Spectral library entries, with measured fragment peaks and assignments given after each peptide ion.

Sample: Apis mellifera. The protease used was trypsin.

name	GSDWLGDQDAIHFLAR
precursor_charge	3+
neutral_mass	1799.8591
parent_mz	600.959
#mz|Abund %|label
84.045|14.3|Q-NH3 immonium
86.097|29.7|L/I immonium
88.041|11.0|D immonium
99.055|11.9|
101.070|15.0|Q immonium
110.071|32.5|H immonium
117.067|9.9|a(2)+
127.052|14.5|b(2)-H2O+
130.061|11.5|
132.080|17.1|
143.045|17.8|
144.079|6.8|
145.060|5.3|b(2)+
157.088|5.9|
159.092|100.0|W immonium
160.093|8.8|W immonium isotope
166.059|7.6|
171.093|7.4|
173.054|15.8|int(GD)
175.117|14.4|y(1)+
181.060|6.3|
185.118|13.9|
187.080|10.4|
199.077|7.3|
200.126|7.6|
227.070|7.4|
242.079|21.7|b(3)-H2O+
244.088|12.6|int(DQ)
246.158|8.7|y(2)+
255.150|7.6|
257.144|6.2|int(HF-CO)
260.089|5.1|b(3)+
272.177|6.2|
274.119|22.5|int(DW-CO)
283.105|8.7|
284.103|9.6|
285.129|7.4|int(HF)
302.112|19.5|int(DW)
322.187|17.8|y(5)++
359.207|23.4|
381.106|5.1|
398.219|6.3|int(IHF)
401.133|6.5|
414.737|6.0|
418.175|9.9|
419.215|7.5|
469.175|5.4|
471.259|6.1|
471.758|8.2|y(8)++
487.178|9.2|
506.306|37.5|y(4)+
518.275|5.3|
526.778|7.1|y(9)-H2O++
527.278|27.1|y(9)-NH3++
531.263|7.3|
584.302|6.3|y(10)-H2O++
613.302|5.0|y(11)-NH3++
621.820|22.9|y(11)++
626.334|5.2|y(5)-NH3+
643.368|59.6|y(5)+
756.456|15.9|y(6)+
827.484|20.3|y(7)+
942.508|12.2|y(8)+
1053.545|5.7|y(9)-NH3+
Assignment confidence: 0.99